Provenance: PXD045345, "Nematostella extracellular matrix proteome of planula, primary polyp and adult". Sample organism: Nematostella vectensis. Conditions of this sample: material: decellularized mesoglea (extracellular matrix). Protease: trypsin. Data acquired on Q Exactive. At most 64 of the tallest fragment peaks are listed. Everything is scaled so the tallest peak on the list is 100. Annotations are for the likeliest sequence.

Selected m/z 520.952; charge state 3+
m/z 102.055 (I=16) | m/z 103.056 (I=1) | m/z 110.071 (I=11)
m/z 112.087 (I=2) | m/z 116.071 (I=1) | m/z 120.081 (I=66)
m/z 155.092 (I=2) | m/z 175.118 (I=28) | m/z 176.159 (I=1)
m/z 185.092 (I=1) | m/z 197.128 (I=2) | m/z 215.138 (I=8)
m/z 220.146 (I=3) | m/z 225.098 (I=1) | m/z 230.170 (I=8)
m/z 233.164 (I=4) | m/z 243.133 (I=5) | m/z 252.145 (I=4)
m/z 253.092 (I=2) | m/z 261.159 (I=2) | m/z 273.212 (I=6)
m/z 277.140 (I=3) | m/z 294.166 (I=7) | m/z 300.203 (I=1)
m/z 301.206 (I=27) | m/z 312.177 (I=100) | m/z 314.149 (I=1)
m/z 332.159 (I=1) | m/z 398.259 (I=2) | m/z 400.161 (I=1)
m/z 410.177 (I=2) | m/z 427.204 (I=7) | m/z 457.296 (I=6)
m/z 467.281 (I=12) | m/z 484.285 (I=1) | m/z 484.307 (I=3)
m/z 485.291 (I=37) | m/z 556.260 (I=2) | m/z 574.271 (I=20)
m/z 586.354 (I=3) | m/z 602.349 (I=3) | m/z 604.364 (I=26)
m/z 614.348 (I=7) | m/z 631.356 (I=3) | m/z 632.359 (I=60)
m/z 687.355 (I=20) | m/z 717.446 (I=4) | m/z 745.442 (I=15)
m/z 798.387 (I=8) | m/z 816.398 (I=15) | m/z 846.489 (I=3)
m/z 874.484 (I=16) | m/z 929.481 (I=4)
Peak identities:
mz,ion
102.055,immonium E
110.071,immonium H
112.087,immonium R-17
120.081,immonium F
175.118,y1
185.092,int. PS
215.138,int. LE-28
225.098,int. DH-28
230.170,cleaved tag
233.164,int. FL-28
243.133,int. LE
253.092,int. DH
261.159,int. FL
273.212,a1
294.166,y2-18
301.206,b1
312.177,y2
314.149,int. PSF-18
332.159,int. PSF
398.259,b2
400.161,int. FDH
410.177,y3-17
427.204,y3
457.296,a3
467.281,b3-18
485.291,b3
556.260,y4-18
574.271,y4
604.364,a4
614.348,b4-18
632.359,b4
687.355,y5
717.446,a5
745.442,b5
798.387,y6-18
816.398,y6
846.489,a6
874.484,b6
929.481,y7
Hits:
* [+229.1629]-APSFLELFDHR (99%)
PTMs: a TMT 6/10/11-plex tag on the N-terminus
Elemental formula: C70[13C]4H110N17[15N]O19
Bonds covered: 10 of 10
From protein: UBR-type domain-containing protein (NEMVEDRAFT_v1g164322, A7RYW6)
Location: 1714-1724
Taxon: Nematostella vectensis
Order taken from the database: none